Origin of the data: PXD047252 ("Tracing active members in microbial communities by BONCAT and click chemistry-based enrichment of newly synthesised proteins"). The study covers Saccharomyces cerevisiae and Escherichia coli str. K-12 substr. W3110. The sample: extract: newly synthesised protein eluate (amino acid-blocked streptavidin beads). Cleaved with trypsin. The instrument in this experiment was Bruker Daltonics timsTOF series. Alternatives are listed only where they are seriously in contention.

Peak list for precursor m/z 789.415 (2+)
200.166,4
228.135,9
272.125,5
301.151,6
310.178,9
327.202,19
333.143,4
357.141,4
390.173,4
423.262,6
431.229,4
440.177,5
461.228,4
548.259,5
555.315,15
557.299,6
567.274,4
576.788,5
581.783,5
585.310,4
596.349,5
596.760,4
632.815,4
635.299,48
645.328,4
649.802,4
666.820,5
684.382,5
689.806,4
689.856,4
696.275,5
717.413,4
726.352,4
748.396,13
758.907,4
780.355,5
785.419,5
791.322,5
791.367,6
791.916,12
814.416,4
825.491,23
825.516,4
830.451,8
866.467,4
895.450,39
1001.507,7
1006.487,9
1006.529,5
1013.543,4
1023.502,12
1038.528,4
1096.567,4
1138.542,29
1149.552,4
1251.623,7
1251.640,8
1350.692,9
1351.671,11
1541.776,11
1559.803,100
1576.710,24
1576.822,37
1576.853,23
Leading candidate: QVVIDQFISSGEQK - 0.99
Modified residues: none
Elemental formula: C69H112N18O24
Theoretical neutral mass: 1576.8097 Da
Intensity explained: 37%
Backbone bonds with an ion: 9 of 13
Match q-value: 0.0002
From protein: 2-oxoglutarate dehydrogenase E1 component (sucA, P0AFG5)
Protein's organism: Escherichia coli
Observed mass: 1576.815 Da
Residues the ladder does not order: Q1-V2, G11-K14
Peak labels: 228.135 b_2; 310.178 b_3-NH3; 327.202 b_3; 423.262 b_4-NH3; 461.228 y_4; 548.259 y_5; 555.315 b_5; 635.299 y_6; 748.396 y_7; 830.451 b_7; 895.450 y_8; 1006.487 y_9-NH3; 1013.543 b_9-NH3; 1023.502 y_9; 1138.542 y_10; 1251.623 y_11; 1350.692 y_12